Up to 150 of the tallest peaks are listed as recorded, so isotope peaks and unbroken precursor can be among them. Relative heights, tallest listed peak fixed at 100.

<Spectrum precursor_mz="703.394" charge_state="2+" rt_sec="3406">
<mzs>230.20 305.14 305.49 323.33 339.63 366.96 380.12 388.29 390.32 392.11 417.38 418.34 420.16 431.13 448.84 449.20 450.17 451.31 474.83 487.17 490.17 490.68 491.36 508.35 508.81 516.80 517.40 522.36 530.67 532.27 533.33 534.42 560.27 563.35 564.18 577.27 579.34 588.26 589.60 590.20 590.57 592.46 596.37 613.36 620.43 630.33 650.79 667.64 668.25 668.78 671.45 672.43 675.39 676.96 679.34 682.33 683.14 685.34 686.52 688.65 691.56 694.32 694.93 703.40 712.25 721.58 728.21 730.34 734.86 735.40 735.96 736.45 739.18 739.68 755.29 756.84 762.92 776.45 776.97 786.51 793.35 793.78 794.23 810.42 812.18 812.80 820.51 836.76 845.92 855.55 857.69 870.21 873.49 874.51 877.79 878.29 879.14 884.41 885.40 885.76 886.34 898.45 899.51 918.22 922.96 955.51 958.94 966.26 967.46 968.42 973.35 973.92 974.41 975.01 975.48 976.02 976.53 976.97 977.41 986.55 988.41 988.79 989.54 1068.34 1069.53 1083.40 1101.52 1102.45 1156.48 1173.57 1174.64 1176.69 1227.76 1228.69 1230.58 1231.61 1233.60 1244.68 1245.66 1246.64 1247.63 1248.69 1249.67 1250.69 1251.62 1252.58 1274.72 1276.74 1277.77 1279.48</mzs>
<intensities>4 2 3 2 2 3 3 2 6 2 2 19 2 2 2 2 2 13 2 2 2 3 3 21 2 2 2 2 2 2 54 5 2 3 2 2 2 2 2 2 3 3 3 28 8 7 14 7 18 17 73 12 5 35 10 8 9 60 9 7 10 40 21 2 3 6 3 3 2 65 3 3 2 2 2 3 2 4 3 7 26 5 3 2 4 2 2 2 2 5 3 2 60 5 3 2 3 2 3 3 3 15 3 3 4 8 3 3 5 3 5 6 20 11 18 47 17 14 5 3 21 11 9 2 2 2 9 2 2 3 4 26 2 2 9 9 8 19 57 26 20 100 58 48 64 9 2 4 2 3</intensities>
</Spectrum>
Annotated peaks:
  451.31 y1 +K[TMTpro]
  508.35 y2 +G
  671.45 y3 +Y
  786.51 y4 +D
  873.49 y5 +S
  988.41 y6 +D
  418.34 b1 +[TMTpro]-L
  533.33 b2 +D
  620.43 b3 +S
  735.40 b4 +D
  898.45 b5 +Y
  955.51 b6 +G
  491.36 y2-17
  855.55 y5-18
  390.32 a1
  592.46 a3
  694.32 p-18(2+)
  534.42 b2+i
  672.43 y3+i
  874.51 y5+i
  899.51 b5+i
Candidates:
1. [TMTpro]-LDSDYGK[TMTpro] | 0.99
Modifications: a TMTpro tag on the N-terminus and a TMTpro tag on K7; Matched intensity: 28%; Cleavages seen: 6 of 6; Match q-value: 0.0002; Protein match: Putative secreted protein (KY5_2805, A0A291Q8M6); Location: 246-252; Neutral mass: 1404.773 Da; Order not shown by the fragments: none

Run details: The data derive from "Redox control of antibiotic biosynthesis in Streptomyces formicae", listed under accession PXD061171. Species: Streptomyces formicae. Sample details: material: whole-cell biomass; medium: SFM agar; time: 5 days growth. Enzyme used for proteolysis: trypsin. Run on Orbitrap Eclipse, fragmented with CID. Expect fragment mass errors of up to 0.5 m/z.